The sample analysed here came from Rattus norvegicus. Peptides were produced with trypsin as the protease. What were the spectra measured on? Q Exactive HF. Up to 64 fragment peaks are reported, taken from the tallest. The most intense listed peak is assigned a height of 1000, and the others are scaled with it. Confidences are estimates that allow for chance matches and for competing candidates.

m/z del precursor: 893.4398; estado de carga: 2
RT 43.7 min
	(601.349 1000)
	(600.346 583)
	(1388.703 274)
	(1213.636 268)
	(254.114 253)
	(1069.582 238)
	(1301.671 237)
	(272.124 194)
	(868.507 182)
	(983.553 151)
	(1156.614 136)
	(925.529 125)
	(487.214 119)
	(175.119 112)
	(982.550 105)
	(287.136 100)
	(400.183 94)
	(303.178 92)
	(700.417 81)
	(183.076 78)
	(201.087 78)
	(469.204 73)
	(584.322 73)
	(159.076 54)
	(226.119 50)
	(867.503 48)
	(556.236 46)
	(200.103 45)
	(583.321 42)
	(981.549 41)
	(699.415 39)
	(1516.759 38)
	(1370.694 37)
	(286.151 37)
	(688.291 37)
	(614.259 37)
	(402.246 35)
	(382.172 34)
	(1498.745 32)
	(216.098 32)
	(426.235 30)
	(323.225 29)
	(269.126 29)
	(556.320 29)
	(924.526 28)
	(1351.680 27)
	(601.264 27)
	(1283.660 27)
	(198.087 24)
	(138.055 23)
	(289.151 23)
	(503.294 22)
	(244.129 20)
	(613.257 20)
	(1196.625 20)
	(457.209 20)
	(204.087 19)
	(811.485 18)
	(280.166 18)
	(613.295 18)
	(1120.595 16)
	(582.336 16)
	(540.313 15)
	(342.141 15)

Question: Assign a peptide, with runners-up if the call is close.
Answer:
#1 [+42.0106]-ASAQSSGSSGGPAVPTVQR	high, 99%

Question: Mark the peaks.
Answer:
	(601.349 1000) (none)
	(600.346 583) (y5)
	(1388.703 274) (none)
	(1213.636 268) (none)
	(254.114 253) (b3-H2O)
	(1069.582 238) (none)
	(1301.671 237) (none)
	(272.124 194) (b3)
	(868.507 182) (none)
	(983.553 151) (none)
	(1156.614 136) (none)
	(925.529 125) (none)
	(487.214 119) (b5)
	(175.119 112) (y1)
	(982.550 105) (none)
	(287.136 100) (internal-SAQ)
	(400.183 94) (b4)
	(303.178 92) (y2)
	(700.417 81) (none)
	(183.076 78) (b2-H2O)
	(201.087 78) (b2)
	(469.204 73) (b5-H2O)
	(584.322 73) (none)
	(159.076 54) (none)
	(226.119 50) (internal-GPA)
	(867.503 48) (y8)
	(556.236 46) (b6-H2O)
	(200.103 45) (none)
	(583.321 42) (y5-NH3)
	(981.549 41) (y10)
	(699.415 39) (y6)
	(1516.759 38) (none)
	(1370.694 37) (none)
	(286.151 37) (y2-NH3)
	(688.291 37) (none)
	(614.259 37) (none)
	(402.246 35) (y3)
	(382.172 34) (b4-H2O)
	(1498.745 32) (none)
	(216.098 32) (none)
	(426.235 30) (internal-PTVQ)
	(323.225 29) (none)
	(269.126 29) (internal-SAQ-H2O)
	(556.320 29) (none)
	(924.526 28) (y9)
	(1351.680 27) (none)
	(601.264 27) (none)
	(1283.660 27) (none)
	(198.087 24) (none)
	(138.055 23) (none)
	(289.151 23) (none)
	(503.294 22) (y4)
	(244.129 20) (a3)
	(613.257 20) (b7-H2O)
	(1196.625 20) (none)
	(457.209 20) (none)
	(204.087 19) (none)
	(811.485 18) (none)
	(280.166 18) (none)
	(613.295 18) (none)
	(1120.595 16) (none)
	(582.336 16) (y5-H2O)
	(540.313 15) (none)
	(342.141 15) (none)

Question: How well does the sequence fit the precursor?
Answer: From the calculated m/z, 893.4399, an error of -0.1 ppm follows.

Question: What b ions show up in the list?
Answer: b2, b3, b4 and b5.